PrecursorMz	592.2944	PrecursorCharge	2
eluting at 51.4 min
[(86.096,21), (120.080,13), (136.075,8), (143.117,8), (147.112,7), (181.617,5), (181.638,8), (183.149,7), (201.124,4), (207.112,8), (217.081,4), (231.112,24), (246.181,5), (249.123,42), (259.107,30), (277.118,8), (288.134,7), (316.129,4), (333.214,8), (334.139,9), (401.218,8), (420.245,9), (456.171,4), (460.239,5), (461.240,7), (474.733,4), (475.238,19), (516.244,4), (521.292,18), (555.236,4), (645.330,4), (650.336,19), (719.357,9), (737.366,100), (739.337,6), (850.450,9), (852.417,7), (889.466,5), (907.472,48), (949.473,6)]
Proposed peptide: EFGLSETSSVK, high, 99%
Monoisotopic mass: 1182.5768 Da; Mass error: -2.2 ppm; Backbone bonds with an ion: 9 of 10; Species: Arabidopsis thaliana; Residues the ladder does not order: E1-F2
Labelled peaks: L/I immonium = 86.096, F immonium = 120.080, y(1) = 147.112, LS internal = 201.124, SE internal = 217.081, y(2) = 246.181, a(2) = 249.123, b(2)-H2O = 259.107, b(2) = 277.118, b(3)-H2O = 316.129, y(3) = 333.214, b(3) = 334.139, y(4) = 420.245, b(5)-H2O = 516.244, y(5) = 521.292, y(6) = 650.336, y(7)-H2O = 719.357, y(7) = 737.366, y(8) = 850.450, y(9)-H2O = 889.466, y(9) = 907.472

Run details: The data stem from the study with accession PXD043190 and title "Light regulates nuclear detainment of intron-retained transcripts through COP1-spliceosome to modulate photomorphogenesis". Species of origin: Arabidopsis thaliana. Conditions of this sample: genotype: DCS1 overexpression (YFP tag); treatment: immunoprecipitation bait DCS1 (YFP tag). The proteins underwent trypsin digestion. Measured on Orbitrap Fusion (HCD).